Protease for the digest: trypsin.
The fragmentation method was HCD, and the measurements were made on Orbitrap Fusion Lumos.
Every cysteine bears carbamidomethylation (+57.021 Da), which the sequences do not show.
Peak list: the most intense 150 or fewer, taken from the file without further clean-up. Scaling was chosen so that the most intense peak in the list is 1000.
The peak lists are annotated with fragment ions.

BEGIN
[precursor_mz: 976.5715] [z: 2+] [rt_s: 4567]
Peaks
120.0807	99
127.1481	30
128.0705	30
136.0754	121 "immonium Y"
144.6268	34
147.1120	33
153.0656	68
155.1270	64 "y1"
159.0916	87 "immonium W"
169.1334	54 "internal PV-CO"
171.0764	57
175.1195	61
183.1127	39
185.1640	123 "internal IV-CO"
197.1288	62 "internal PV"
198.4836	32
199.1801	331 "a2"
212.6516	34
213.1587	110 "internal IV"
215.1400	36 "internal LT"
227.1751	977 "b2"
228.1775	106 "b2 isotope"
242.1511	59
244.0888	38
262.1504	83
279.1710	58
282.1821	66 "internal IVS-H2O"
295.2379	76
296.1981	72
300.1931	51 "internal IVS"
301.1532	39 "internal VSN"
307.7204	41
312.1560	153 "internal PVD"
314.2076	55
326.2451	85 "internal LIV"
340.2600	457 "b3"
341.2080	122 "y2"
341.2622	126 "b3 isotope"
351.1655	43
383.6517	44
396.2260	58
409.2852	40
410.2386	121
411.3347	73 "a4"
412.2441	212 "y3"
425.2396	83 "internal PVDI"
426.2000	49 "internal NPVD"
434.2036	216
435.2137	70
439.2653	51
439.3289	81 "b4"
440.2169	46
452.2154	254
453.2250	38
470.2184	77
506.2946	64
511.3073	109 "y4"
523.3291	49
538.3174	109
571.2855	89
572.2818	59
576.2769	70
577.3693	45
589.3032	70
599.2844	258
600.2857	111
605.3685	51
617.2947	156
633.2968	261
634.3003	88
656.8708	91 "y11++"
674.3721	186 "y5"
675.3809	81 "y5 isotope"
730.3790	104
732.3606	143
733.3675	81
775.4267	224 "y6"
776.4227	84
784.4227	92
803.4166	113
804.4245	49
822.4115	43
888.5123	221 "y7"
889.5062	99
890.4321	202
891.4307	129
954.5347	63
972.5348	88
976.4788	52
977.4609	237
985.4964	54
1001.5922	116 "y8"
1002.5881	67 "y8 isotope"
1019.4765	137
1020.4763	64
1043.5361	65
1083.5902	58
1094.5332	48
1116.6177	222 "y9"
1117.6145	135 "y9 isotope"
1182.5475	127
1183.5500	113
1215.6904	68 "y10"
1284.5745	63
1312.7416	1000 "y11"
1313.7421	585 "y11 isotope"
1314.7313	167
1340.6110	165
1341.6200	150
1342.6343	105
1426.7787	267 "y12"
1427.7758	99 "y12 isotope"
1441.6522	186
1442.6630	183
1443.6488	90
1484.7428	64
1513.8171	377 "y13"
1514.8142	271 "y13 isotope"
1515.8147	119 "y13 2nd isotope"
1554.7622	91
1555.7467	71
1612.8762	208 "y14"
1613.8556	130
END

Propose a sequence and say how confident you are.
LLIVSNPVDILTYVAWK[+8.0142]
Reliability: fairly confident, 95%
Competing matches: none found